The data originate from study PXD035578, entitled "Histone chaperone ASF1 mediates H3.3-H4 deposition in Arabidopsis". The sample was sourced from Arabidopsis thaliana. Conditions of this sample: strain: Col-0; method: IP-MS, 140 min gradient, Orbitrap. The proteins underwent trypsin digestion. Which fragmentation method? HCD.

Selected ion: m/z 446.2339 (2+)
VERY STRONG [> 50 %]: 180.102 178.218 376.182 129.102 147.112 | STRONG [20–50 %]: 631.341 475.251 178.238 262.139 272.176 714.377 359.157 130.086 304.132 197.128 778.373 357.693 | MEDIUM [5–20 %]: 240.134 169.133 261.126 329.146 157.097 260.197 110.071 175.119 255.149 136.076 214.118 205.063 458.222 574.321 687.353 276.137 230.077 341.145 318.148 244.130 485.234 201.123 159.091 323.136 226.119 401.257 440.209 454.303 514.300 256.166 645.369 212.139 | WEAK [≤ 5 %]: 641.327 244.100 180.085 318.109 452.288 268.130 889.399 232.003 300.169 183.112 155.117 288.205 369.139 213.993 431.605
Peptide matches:
1) IM[Oxidation]GVVNDK [0.99]
Calculated mass: 890.4532 Da
Mass error: +0.1 ppm
Neutral mass: 890.453 Da
Order taken from the database: none
Labelled peaks: 129.102 -> y1-H2O | 130.086 -> y1-NH3 | 147.112 -> y1 | 197.128 -> b2-CH4SO | 244.130 -> y2-H2O | 256.166 -> internal GVV | 261.126 -> b2 | 262.139 -> y2 | 304.132 -> internal M[Oxidation]GV | 318.148 -> b3 | 329.146 -> internal VND | 359.157 -> y3-NH3 | 376.182 -> y3 | 452.288 -> b5-CH4SO | 458.222 -> y4-NH3 | 475.251 -> y4 | 574.321 -> y5 | 631.341 -> y6 | 714.377 -> y7-CH4SO | 778.373 -> y7